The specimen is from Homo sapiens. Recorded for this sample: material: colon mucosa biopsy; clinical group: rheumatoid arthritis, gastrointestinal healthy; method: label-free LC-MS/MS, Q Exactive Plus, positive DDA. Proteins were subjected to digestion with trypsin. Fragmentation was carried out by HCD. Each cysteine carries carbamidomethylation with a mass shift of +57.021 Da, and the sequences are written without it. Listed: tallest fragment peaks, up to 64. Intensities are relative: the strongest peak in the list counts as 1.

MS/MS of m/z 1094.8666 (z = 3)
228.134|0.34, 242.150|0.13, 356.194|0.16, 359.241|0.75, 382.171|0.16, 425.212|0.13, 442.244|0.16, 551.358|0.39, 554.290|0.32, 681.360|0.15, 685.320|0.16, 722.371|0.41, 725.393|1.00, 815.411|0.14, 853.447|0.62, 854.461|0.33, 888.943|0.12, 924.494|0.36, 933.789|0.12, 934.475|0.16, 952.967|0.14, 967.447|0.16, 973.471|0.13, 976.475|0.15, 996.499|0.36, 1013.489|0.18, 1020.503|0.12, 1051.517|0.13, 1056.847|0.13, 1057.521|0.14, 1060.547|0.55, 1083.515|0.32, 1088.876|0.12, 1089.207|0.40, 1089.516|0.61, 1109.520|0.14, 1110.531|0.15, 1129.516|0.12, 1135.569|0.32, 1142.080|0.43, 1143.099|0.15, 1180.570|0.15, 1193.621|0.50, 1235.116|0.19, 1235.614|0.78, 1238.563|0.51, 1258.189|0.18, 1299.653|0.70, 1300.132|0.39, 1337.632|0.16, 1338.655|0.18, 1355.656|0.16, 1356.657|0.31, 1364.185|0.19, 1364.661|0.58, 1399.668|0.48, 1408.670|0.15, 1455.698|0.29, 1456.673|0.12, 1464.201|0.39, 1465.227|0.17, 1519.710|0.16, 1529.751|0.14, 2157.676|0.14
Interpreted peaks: 228.134 = b2+, 356.194 = b3+, 359.241 = y3+, 685.320 = b6+, 722.371 = y13++, 815.411 = y15++, 888.943 = y16++, 952.967 = y17++, 976.475 = y25+++, 996.499 = y18++, 1020.503 = b17++, 1056.847 = y27+++, 1060.547 = y19++, 1088.876 = precursor-H2O+++, 1089.207 = precursor-NH3+++, 1142.080 = y20++, 1235.116 = y21++, 1299.653 = y22++, 1355.656 = y23-NH3++, 1364.185 = y23++, 1399.668 = y24++, 1455.698 = y25-NH3++, 1464.201 = y25++, 1519.710 = y26-NH3++
Match: NLQEAEEWYKSKFADLSEAANRNNDALR - high
Modified residues: none
Theoretical neutral mass: 3281.5701 Da
Protein match: Vimentin (VIM, P08670)
Organism: Homo sapiens
Stretches of unproven order: A14-D15, L16-S17, E18-D25, A26-R28